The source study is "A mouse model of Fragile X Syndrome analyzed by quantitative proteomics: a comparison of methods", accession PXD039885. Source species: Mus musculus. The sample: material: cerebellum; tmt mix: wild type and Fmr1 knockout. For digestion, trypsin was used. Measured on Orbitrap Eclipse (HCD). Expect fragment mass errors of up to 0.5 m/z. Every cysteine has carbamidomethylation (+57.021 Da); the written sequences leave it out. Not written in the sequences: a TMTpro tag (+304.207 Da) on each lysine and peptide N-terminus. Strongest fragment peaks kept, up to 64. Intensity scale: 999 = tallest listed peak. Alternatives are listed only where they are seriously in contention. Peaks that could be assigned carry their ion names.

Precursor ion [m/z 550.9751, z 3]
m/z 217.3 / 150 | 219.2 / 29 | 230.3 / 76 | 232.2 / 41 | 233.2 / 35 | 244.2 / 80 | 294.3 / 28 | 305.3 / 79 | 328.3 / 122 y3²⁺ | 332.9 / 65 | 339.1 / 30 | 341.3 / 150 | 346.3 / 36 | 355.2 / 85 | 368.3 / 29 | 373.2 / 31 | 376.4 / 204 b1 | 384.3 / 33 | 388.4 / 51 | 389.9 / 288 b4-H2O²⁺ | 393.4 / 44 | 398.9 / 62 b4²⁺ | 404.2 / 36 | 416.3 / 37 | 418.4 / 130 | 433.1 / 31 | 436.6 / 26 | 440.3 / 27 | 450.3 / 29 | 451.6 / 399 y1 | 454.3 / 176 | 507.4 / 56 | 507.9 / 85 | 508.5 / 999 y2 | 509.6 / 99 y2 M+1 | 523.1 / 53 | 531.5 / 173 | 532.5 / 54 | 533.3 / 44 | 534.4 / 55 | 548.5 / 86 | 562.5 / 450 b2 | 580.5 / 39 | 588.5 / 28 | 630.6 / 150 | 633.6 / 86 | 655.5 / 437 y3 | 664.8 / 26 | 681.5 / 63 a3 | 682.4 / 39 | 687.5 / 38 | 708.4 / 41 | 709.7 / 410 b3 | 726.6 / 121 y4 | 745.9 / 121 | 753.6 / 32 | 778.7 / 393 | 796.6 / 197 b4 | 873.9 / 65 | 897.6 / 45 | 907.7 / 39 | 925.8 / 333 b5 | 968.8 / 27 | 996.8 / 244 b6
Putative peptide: AWFSEAFGK (confident)
Modifications: only the fixed ones; Elemental formula: C67[13C]14H117N13[15N]4O19; Calculated mass: 1649.9063 Da; Error: -1.7 ppm; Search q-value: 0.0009; Species: Mus musculus; Residues the ladder does not order: none